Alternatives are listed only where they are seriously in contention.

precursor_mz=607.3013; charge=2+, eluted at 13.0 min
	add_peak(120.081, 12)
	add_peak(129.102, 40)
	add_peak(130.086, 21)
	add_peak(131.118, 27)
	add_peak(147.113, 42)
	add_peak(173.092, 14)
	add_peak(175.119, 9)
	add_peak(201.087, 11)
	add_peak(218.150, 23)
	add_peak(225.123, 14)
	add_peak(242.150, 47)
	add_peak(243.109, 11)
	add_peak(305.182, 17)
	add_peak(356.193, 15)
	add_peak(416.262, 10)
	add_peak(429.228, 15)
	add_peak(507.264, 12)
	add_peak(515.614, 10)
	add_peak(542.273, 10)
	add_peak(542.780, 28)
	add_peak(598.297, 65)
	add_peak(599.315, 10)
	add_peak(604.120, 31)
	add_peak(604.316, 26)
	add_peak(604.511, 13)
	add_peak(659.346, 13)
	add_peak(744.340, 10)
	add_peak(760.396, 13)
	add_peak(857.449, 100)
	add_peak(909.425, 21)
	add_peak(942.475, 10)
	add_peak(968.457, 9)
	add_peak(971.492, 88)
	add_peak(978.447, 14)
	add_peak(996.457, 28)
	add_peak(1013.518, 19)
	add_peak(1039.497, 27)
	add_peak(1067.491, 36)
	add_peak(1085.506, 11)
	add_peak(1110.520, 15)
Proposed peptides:
1. EAANRYGFSAK (99%)
Calculated mass: 1212.5887 Da | Precursor error: -0.6 ppm | Cleavages seen: 7 of 10 | Source protein: DNA topoisomerase (Amuc_0898, B2UQJ6) | Residues: 303-313 | Order not fixed by the main ion series: N4-R5, Y6-F8
Identified fragments:
| m/z | ion |
|---|---|
| 120.081 | immonium F |
| 129.102 | y(1)-H2O |
| 130.086 | y(1)-NH3 |
| 147.113 | y(1) |
| 173.092 | a(2) |
| 201.087 | b(2) |
| 218.150 | y(2) |
| 305.182 | y(3) |
| 507.264 | y(9)^2 |
| 542.273 | b(5) |
| 542.780 | y(10)^2 |
| 598.297 | p-H2O^2 |
| 744.340 | b(7)-H2O |
| 909.425 | b(8) |
| 942.475 | y(8) |
| 968.457 | a(9) |
| 978.447 | b(9)-H2O |
| 996.457 | b(9) |
| 1013.518 | y(9) |
| 1039.497 | a(10) |
| 1067.491 | b(10) |
Looks chimeric with: LQNPTNEAVAR [z=2] - y(1) 175.119, b(2) 242.150, b(3) 356.193, y(4) 416.262, y(6) 659.346, y(7) 760.396, y(8) 857.449, y(9) 971.492

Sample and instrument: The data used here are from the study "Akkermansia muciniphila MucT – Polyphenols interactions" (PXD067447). The sample originates from Akkermansia muciniphila ATCC BAA-835. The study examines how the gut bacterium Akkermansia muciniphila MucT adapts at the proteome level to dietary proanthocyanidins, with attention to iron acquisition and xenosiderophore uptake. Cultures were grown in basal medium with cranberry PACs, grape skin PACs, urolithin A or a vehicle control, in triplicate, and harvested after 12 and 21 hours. Protein digestion was performed with trypsin. Which instrument and fragmentation? Orbitrap Exploris 480 and HCD.